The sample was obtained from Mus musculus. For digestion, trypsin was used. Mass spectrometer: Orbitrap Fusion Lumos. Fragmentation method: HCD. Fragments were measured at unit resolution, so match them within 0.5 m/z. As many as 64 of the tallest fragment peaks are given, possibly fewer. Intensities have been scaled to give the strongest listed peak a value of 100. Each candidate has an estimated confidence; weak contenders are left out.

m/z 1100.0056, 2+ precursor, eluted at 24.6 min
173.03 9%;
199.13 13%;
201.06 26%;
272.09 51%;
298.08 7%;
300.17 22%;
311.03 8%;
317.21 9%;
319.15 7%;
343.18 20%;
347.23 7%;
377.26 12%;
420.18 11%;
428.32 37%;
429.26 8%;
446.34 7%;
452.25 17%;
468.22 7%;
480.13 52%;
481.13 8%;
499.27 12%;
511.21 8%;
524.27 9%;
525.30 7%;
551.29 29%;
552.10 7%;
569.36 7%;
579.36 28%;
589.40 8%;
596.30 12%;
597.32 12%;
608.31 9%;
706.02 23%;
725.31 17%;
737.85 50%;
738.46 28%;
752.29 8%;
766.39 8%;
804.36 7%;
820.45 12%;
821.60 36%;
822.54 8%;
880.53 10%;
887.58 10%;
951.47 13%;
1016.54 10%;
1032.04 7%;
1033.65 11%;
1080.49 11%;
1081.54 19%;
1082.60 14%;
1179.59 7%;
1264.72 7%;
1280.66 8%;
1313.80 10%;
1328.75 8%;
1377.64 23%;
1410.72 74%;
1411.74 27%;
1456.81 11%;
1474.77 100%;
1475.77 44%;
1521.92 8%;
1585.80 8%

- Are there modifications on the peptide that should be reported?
  Yes. To report: oxidation on M16.

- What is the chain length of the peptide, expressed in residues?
  A total of 21 residues.

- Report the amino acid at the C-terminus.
  The residue is lysine (K).

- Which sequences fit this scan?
  EPAPCVQPPTVEANAM[+15.9949]QTGDK (confident)

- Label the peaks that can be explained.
  y3 (319.15) | y4 (420.18) | y7 (766.39) | y8 (880.53) | y9 (951.47) | y10 (1080.49) | y11 (1179.59) | y12 (1280.66) | y13 (1377.64) | y14 (1474.77) | y14(2+) (737.85) | b3 (298.08) | b7 (725.31) | y14-18 (1456.81) | y15-17 (1585.80) | b4-18 (377.26) | b5-18 (480.13) | b6-18 (579.36) | b8-18 (804.36) | a2 (199.13) | a6 (569.36) | b5-18 isotope (481.13) | y14 isotope (1475.77)

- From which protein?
  Breast carcinoma-amplified sequence 1 homolog (Bcas1, Q80YN3), residues 570 to 590.

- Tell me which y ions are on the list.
  y3, y4, y7, y8, y9, y10, y11, y12, y13 and y14.